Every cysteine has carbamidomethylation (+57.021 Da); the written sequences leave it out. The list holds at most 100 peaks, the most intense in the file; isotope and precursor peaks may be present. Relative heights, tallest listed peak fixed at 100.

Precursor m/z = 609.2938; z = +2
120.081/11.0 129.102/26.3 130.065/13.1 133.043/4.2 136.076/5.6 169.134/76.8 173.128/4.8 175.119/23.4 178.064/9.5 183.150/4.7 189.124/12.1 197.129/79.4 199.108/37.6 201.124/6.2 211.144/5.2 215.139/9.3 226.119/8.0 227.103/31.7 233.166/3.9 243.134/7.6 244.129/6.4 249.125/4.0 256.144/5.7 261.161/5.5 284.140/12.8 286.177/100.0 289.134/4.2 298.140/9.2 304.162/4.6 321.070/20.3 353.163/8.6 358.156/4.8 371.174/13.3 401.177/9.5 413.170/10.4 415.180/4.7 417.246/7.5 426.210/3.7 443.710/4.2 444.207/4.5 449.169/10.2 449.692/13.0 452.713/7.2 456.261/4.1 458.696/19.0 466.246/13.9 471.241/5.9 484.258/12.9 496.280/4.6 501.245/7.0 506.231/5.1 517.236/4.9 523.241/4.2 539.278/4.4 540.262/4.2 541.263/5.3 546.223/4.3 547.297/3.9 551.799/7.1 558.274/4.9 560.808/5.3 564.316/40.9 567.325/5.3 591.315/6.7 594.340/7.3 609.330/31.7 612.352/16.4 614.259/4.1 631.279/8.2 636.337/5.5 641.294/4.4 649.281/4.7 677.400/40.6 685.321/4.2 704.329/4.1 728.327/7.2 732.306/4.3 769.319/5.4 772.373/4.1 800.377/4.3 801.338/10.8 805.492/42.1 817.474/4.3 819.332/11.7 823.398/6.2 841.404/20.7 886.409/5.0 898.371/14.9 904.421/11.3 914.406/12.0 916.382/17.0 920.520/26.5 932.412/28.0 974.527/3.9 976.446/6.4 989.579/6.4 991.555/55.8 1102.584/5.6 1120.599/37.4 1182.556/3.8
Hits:
#1 CCKPWSIPVA 99%
Modified residues: only the fixed ones
Formula: C54H84N14O14S2
Theoretical neutral mass: 1216.5733 Da
Bonds covered: 7 of 9
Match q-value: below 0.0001
From protein: Aldehyde oxidase 3 (Aox3, G3X982)
Position in protein: 1326-1335
Species: Mus musculus
Order not shown by the fragments: V9-A10
Assignments: 286.177 -> y3, 932.412 -> b7, 321.070 -> b2, 189.124 -> y2, 914.406 -> b7-H2O, 819.332 -> b6, 904.421 -> a7, 449.169 -> b3, 506.231 -> b8-H2O²⁺, 546.223 -> b4, 732.306 -> b5, 133.043 -> a1

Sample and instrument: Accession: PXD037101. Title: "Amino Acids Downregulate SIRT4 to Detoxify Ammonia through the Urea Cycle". The sample derives from Mus musculus. Conditions of this sample: material: liver; extract: carbamyl-lysine peptide immunoenrichment. The proteins had been digested by trypsin. Fragmentation was carried out by HCD, with Orbitrap Fusion Lumos as the instrument.